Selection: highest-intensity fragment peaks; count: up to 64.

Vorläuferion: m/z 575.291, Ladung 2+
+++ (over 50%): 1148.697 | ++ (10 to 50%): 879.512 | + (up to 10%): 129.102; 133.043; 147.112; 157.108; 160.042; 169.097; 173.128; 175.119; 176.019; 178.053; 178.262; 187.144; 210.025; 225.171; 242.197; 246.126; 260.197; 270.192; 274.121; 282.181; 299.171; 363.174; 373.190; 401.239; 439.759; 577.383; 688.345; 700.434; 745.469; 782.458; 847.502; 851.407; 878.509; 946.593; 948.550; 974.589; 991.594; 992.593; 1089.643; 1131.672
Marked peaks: 175.119 is y1 | 688.345 is y6 | 851.407 is y7 | 299.171 is b3 | 157.108 is y1-H2O
Ranked matches:
- VAQYPLDMGR [leaning]

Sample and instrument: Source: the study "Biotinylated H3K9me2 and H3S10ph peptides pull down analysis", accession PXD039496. Taxon: Mus musculus. Experimental condition: strain: EGFP-SSC cell line; material: spermatogonial stem cell lysate; treatment: H3S10ph peptide bait; time: 48 h differentiation co-culture; extract: biotin-streptavidin peptide pull-down, on-bead digest. Digest: trypsin. Source instrument: Orbitrap Fusion Lumos. The software merged each recognised isotope cluster into one peak at charge 1.